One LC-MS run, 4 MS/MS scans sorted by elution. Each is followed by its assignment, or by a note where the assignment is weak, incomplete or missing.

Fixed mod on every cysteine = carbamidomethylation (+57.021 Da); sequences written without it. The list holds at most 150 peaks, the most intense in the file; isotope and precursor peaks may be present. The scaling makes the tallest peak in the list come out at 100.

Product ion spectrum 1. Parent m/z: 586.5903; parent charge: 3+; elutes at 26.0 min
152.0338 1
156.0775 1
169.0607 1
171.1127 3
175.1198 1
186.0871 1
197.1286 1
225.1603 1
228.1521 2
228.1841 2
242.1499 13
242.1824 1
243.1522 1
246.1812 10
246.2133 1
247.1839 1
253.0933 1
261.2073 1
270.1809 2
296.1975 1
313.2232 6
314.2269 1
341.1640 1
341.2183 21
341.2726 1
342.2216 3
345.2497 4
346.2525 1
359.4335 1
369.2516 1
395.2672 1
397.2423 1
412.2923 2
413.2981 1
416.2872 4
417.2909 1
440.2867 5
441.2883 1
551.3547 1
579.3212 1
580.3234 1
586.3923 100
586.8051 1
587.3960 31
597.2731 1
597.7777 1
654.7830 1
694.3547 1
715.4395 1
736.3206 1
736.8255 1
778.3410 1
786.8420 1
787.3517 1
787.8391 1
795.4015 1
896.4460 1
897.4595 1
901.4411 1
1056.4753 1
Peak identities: 579.32: y(5); 186.09: b(2); 786.84: y(13)^2; 694.35: y(6); 169.06: b(2)-NH3; 795.40: y(7); 896.45: y(8); 1056.48: y(9); 597.27: y(10)^2; 736.83: y(12)^2 iso1; 597.78: y(10)^2 iso1; 175.12: y(1); 654.78: y(11)^2; 580.32: y(5) iso1; 778.34: y(13)-NH3^2; 736.32: y(12)^2
Proposed peptides:
* GQTYDHCTTDGSLFR (confidence 40%)

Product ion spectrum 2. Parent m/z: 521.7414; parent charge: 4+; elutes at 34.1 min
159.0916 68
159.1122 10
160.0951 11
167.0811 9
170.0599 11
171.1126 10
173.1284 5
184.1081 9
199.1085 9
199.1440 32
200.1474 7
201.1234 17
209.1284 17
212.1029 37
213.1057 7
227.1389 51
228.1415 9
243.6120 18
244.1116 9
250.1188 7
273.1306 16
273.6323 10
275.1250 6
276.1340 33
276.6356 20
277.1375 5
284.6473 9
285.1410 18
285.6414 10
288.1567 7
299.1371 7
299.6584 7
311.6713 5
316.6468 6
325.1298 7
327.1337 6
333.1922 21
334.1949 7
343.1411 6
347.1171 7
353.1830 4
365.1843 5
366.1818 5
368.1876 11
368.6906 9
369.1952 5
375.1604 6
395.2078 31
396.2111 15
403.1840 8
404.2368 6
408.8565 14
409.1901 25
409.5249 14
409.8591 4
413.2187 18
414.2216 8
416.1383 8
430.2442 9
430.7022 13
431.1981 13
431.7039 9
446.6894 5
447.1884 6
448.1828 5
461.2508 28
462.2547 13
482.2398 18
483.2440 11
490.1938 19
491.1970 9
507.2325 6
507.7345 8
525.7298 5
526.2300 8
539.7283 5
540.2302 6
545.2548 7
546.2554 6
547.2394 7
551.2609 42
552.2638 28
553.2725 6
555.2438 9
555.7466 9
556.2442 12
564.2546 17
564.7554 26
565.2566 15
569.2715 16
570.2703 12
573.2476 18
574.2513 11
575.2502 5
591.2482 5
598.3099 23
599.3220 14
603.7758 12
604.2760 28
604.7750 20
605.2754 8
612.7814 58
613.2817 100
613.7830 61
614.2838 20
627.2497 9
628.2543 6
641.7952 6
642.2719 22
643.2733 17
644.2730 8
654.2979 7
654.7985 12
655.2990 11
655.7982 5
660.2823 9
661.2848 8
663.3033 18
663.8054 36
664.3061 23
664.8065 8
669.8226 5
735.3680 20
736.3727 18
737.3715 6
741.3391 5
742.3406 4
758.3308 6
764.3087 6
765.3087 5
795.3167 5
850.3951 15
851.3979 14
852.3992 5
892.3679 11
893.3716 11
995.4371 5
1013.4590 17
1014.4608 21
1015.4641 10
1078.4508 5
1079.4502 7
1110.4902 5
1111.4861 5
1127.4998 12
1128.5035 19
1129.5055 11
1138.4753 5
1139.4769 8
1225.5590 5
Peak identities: 159.09: Imm-W; 612.78: y(10)^2; 227.14: b(2); 212.10: PN internal; 199.14: a(2); 395.21: b(3)-H2O; 461.25: y(4); 598.31: y(5); 642.27: b(5)-H2O; 333.19: y(2); 735.37: y(6); 490.19: PNYD internal; 736.37: y(6) iso1; 663.30: y(11)^2; 413.22: b(3); 573.25: b(4); 201.12: VT internal; 564.25: y(9)^2; 209.13: b(2)-H2O; 643.27: b(5)-H2O iso1; 1013.46: y(8); 850.40: y(7); 396.21: b(3)-H2O iso1; 851.40: y(7) iso1; 408.86: y(10)^3; 462.25: y(4) iso1; 603.78: y(10)-H2O^2; 1127.50: y(9); 368.19: y(6)^2; 160.10: Imm-W iso1; 574.25: b(4) iso1; 171.11: TP-CO internal; 228.14: b(2) iso1; 199.11: TP internal; 555.24: b(4)-H2O; 184.11: PN-CO internal; 491.20: PNYD internal iso1; 627.25: PNYDH internal; 368.69: y(6)^2 iso1; 660.28: b(5); 644.27: b(5)-H2O iso2; 403.18: HHGA internal; 414.22: b(3) iso1; 213.11: PN internal iso1; 347.12: WC internal; 654.30: y(11)-H2O^2; 334.19: y(2) iso1; 299.66: y(5)^2; 545.25: a(4); 288.16: SVT internal; 200.15: a(2) iso1; 628.25: PNYDH internal iso1; 507.23: y(8)^2; 737.37: y(6) iso2; 275.13: HH internal; 764.31: PNYDHH internal; 369.20: y(6)^2 iso2; 852.40: y(7) iso2; 741.34: b(6)-H2O; 448.18: CSVT internal; 765.31: PNYDHH internal iso1; 173.13: VT-CO internal; 575.25: b(4) iso2; 742.34: b(6)-H2O iso1
Proposed peptides:
* [+26.0157]-ISWCSVTPNYDHHGAWK (confidence 85%)
Modified residues: an acetaldehyde adduct on the N-terminus
Explained intensity: 46%
Backbone bonds with an ion: 13 of 16
Order not shown by the fragments: I1-S2, G14-A15, W16-K17

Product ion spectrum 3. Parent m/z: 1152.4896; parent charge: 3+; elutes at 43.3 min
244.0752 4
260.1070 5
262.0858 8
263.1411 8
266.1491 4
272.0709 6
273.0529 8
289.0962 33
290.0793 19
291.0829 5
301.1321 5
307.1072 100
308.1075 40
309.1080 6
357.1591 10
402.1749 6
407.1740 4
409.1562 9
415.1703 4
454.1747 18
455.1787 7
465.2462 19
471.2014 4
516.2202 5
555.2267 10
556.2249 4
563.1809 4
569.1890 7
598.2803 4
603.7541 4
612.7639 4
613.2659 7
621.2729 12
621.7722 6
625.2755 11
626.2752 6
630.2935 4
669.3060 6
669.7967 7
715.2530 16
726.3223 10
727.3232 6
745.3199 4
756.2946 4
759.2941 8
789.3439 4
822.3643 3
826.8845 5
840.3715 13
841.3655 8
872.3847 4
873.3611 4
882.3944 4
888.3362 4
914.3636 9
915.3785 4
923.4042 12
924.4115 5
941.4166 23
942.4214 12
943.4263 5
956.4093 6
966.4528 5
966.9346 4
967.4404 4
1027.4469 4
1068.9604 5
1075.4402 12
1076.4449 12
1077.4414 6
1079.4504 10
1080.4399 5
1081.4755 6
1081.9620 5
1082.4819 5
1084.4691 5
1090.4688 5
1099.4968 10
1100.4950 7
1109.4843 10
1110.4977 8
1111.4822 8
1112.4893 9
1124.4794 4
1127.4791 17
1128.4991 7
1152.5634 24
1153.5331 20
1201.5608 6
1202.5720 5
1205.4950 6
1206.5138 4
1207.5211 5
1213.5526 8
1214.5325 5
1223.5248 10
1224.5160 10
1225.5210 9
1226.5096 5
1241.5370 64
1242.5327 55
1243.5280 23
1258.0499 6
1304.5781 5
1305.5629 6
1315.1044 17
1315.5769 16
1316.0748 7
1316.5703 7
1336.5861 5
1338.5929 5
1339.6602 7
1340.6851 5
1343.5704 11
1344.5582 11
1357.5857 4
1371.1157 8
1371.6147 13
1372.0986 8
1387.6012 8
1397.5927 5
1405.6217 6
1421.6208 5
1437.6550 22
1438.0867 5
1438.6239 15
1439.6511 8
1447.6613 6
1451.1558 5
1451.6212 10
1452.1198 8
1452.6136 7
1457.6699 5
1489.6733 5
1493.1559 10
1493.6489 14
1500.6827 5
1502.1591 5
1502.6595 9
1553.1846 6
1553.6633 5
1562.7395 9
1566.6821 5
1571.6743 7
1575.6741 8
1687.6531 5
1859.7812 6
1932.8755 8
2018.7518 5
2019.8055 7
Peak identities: 307.11: y(2); 1241.54: b(10); 1242.53: b(10) iso1; 308.11: FC internal; 289.10: y(2)-H2O; 1243.53: b(10) iso2; 941.42: b(8); 1437.66: b(12); 290.08: y(2)-NH3; 465.25: b(4); 454.17: y(3); 1127.48: b(9); 715.25: y(5); 1438.62: y(11)-H2O; 1493.65: b(25)-NH3^2 iso1; 1371.61: b(23)^2 iso1; 840.37: b(7); 923.40: b(8)-H2O; 942.42: b(8) iso1; 621.27: b(10)^2; 1343.57: y(10); 625.28: b(5); 1079.45: y(8); 555.23: y(4); 357.16: PVC internal; 726.32: b(6); 1493.16: b(25)-NH3^2; 1099.50: a(9); 1223.52: b(10)-H2O; 1109.48: b(9)-H2O; 409.16: CTF internal; 1371.12: b(23)^2; 262.09: CT internal; 1571.67: y(12); 1100.50: a(9) iso1; 455.18: y(3) iso1; 669.80: b(11)^2; 569.19: CTFC internal; 309.11: FC internal iso1; 1305.56: b(22)-H2O^2; 1258.05: y(20)^2; 621.77: b(10)^2 iso1; 727.32: b(6) iso1; 626.28: b(5) iso1; 402.17: NTW internal; 260.11: VC internal; 1553.66: y(12)-H2O; 301.13: WN internal; 1338.59: b(11); 291.08: y(2)-NH3 iso1; 1566.68: b(26)-NH3^2; 943.43: b(8) iso2; 924.41: b(8)-H2O iso1; 516.22: NTWN internal; 244.08: CT-H2O internal; 612.76: b(10)-NH3^2; 415.17: YHN internal; 471.20: NPVC internal; 556.22: y(4) iso1; 822.36: b(7)-H2O
Proposed peptides:
* DVLHCTNTWNPVCATDDITYHNICTFCQ (confidence 99%)
Modified residues: only the fixed ones
Explained intensity: 58%
Backbone bonds with an ion: 16 of 27
Order not shown by the fragments: D1-H4, C13-D16, D17-I18, T19-Y20, H21-I23, C27-Q28

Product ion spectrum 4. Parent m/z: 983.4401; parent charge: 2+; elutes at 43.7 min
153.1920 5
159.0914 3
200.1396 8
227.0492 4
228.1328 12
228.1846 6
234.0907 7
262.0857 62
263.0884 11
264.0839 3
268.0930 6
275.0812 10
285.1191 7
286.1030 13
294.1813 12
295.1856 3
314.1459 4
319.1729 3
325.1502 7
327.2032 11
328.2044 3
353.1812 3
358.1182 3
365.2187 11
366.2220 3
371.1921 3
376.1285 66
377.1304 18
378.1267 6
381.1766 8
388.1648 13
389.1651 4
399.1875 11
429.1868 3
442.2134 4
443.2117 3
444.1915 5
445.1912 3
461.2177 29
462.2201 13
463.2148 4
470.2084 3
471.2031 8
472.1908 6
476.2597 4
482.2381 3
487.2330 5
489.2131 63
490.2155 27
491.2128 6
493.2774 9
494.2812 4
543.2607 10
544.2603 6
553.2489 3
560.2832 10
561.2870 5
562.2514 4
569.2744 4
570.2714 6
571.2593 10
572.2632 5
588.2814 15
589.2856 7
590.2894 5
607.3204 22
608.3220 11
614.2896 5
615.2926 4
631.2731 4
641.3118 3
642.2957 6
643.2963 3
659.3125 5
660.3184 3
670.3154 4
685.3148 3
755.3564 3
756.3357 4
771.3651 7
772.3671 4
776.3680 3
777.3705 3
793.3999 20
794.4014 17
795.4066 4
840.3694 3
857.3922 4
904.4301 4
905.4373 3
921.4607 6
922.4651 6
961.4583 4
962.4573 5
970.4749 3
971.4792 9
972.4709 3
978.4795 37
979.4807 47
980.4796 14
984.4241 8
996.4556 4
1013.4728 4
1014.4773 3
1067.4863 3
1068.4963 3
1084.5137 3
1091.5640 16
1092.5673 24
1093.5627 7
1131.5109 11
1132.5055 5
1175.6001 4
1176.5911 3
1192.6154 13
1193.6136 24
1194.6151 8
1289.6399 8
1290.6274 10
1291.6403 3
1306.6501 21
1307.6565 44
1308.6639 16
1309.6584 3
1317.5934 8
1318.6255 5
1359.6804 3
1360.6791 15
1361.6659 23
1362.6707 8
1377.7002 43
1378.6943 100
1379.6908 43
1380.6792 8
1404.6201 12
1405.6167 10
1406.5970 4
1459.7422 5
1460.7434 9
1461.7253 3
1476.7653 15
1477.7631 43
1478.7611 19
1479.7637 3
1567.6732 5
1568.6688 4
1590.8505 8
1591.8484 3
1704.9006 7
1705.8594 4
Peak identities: 286.10: b(3); 1404.62: y(12); 1131.51: y(10); 399.19: b(4); 1405.62: y(12) iso1; 971.48: y(9); 1317.59: y(11); 381.18: b(4)-H2O; 771.37: y(7); 268.09: b(3)-H2O; 1567.67: y(13); 1132.51: y(10) iso1; 1568.67: y(13) iso1; 562.25: b(5); 772.37: y(7) iso1; 670.32: y(6); 631.27: b(6)-H2O; 371.19: a(4); 319.17: y(3); 159.09: Imm-W; 482.24: y(4)
Proposed peptides:
* [+26.0157]-DGSLYSWCSLTTSYSGR (confidence 30%)

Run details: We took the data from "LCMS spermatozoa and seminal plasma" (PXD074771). The sample was taken from Equus caballus. Paired proteomic comparison of seminal plasma and spermatozoa fractions obtained from the same ejaculates of adult stallions. The aim is to compare abundance-based functional specialization between the two semen compartments. Conditions of this sample: material: spermatozoa (semen pellet). Protease: trypsin. Instrument: Q Exactive HF, HCD.